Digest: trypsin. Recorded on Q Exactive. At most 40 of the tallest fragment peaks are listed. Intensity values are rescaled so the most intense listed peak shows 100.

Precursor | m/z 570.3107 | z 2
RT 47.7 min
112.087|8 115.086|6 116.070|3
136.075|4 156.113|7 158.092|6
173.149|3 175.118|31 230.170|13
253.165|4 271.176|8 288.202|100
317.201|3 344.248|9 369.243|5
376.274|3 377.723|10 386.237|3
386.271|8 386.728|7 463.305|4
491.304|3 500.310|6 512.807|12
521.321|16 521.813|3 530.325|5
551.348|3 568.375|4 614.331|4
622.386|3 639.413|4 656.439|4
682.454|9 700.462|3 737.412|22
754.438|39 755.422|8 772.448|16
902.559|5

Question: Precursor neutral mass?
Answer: 1138.607 Da, which is the difference m/z − 1.00728 multiplied by 2.

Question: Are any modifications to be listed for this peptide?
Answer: Yes, namely a TMT 6/10/11-plex tag on the N-terminus and phosphorylation on S3.

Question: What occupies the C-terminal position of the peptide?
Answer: Residue: arginine (R).

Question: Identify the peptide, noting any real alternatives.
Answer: {"[TMT6plex]-RLS[Phospho]ADIR": "secure"}

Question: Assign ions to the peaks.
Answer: {"175.12": "y(1)", "288.20": "y(2)", "386.27": "b(1)", "158.09": "y(1)-NH3", "271.18": "y(2)-NH3", "568.38": "b(3)-H3PO4", "639.41": "b(4)-H3PO4", "754.44": "b(5)-H3PO4", "377.72": "b(5)-H3PO4^2", "521.32": "precursor-H3PO4^2", "112.09": "imm(R-NH3)", "230.17": "cleaved tag"}